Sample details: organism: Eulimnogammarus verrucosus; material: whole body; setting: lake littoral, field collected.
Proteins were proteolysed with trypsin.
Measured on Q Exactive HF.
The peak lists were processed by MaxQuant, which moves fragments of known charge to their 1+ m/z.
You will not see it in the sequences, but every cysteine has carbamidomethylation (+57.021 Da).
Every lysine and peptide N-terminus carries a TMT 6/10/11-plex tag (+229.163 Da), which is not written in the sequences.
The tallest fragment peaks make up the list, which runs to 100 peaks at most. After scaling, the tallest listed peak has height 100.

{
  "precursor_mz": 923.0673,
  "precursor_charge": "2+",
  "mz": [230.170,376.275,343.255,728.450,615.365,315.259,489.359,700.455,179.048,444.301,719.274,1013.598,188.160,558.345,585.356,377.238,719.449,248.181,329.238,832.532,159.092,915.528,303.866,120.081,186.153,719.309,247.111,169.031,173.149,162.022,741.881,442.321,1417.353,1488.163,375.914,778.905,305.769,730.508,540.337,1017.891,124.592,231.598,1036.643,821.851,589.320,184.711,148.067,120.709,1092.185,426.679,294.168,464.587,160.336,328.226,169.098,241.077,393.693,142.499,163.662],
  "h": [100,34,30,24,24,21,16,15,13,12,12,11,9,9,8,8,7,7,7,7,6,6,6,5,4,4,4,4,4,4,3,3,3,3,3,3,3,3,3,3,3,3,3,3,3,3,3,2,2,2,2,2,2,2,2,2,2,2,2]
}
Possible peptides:
1) LTNGIWVLTELK, probability 0.99
Mods: only the fixed ones; Molecular formula: C81[13C]8H147N17[15N]2O22; Precursor mass error: +1.3 ppm; Share of listed intensity explained: 64%; Bonds covered: 9 of 11; Order taken from the database: W6-V7, T9-E10
Fragment annotation: {"230.170": "whole tag", "376.275": "y1", "343.255": "b1", "728.450": "b5", "615.365": "b4", "315.259": "a1", "489.359": "y2", "700.455": "a5", "444.301": "b2", "1013.598": "b7", "558.345": "b3", "719.449": "y4", "832.532": "y5", "159.092": "immonium W", "540.337": "b3-H2O"}